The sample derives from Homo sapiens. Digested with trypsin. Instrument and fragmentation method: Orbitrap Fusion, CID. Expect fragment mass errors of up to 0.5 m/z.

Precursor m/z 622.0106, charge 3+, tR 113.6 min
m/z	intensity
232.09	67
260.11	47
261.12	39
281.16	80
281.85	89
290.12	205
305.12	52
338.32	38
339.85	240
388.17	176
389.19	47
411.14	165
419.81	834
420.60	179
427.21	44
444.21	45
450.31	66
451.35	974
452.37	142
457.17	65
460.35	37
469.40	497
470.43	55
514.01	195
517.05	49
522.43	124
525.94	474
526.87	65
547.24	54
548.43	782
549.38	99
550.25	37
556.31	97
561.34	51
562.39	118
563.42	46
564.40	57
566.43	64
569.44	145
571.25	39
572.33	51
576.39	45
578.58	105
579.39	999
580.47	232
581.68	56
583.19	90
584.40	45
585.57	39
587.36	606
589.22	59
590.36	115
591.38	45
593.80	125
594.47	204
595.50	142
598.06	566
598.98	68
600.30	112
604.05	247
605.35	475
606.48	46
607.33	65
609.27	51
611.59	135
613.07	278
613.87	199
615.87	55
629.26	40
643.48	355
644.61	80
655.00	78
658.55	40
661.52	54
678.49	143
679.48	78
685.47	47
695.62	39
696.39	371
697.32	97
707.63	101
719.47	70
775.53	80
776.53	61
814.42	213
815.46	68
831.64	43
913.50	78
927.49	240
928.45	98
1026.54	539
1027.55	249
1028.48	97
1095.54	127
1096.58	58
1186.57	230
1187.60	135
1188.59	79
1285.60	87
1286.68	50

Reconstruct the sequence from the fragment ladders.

The precursor ion (m/z 622.0106, charge 3+) has a neutral mass of 1863.010 Da.

y series read C-terminus first; origin at water plus a proton (19.018):
y1 451.35: +432.33 = K(+304.21)
y2 579.39: +128.04 = Q
y3 678.49: +99.10 = V
Gap between the last y ion and the whole peptide (MH+): 1185.53 = unidentified residues

Reading the b ions from the N-terminus, with a proton (1.007) as the start:
b? 427.21: +426.20 = unidentified residues
b? 556.31: +129.10 = E
b? 685.47: +129.16 = E
b? 814.42: +128.95 = E
b? 927.49: +113.07 = L/I
b? 1026.54: +99.05 = V
b? 1186.57: +160.03 = C(+57.02)
b? 1285.60: +99.03 = V
What is left from the last b ion to MH+ less water: 560.41 = perhaps K(+304.21) + Q (order unknown)

The steps fix (426.20 Da)EEELVC(cam)VQK(tmtpro), where a mass stands for residues that they leave open. L is written for L/I.

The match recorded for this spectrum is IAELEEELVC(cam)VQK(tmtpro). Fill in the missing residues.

IAEL accounts for the 426.20 gap (calc. 426.248).
Whole peptide: calculated 1862.998 Da, measured 1863.010.

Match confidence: 99%
Annotated peaks: 290.12 (y2^2), 339.85 (y3^2), 419.81 (y4^2), 427.21 (b4), 451.35 (y1), 452.37 (y1 13C), 469.40 (y5^2), 514.01 (b9^2), 525.94 (y6^2), 556.31 (b5), 561.34 (y2-H2O), 562.39 (y2-NH3), 563.42 (y2-NH3 13C), 579.39 (y2), 580.47 (y2 13C), 590.36 (y7^2), 593.80 (b10^2), 643.48 (b11^2), 655.00 (y8^2), 678.49 (y3), 679.48 (y3 13C), 685.47 (b6), 707.63 (b12^2), 719.47 (y9^2), 814.42 (b7), 815.46 (b7 13C), 927.49 (b8), 928.45 (b8 13C), 1026.54 (b9), 1027.55 (b9 13C), 1186.57 (b10), 1187.60 (b10 13C), 1285.60 (b11), 1286.68 (b11 13C)